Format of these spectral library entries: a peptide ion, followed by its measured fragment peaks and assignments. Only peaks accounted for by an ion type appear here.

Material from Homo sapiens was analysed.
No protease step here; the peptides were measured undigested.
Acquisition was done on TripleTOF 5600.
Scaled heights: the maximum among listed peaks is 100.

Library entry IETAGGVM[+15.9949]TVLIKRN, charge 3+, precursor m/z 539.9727
215.141 46 a2+
243.137 51 b2+
289.163 9 y2+
417.255 11 y3+
530.338 10 y4+
626.393 10 y5-NH3+
643.422 16 y5+
656.379 12 b13-H2O++
742.491 12 y6+
843.541 16 y7+
926.574 14 y8-CH4SO+
1089.658 16 y9+
1203.688 16 y11+
1274.737 27 y12+
1375.770 100 y13+
1468.801 11 b14-NH3+
1504.804 17 y14+
Certainty: 99%

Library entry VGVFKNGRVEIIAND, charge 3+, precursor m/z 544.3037
120.081 4 imm. F
129.102 7 a2+
134.045 16 y1+
231.059 17 y2-NH3+
248.088 20 y2+
256.165 11 b3+
302.099 23 y3-NH3+
319.123 6 y3+
403.237 4 b4+
684.382 8 b7-H2O+
1086.606 15 b10+
1199.706 13 b11+
1294.773 4 b12-H2O+
1312.769 100 b12+
1383.832 22 b13+
1497.853 52 b14+
1630.899 28 p+
Certainty: 99%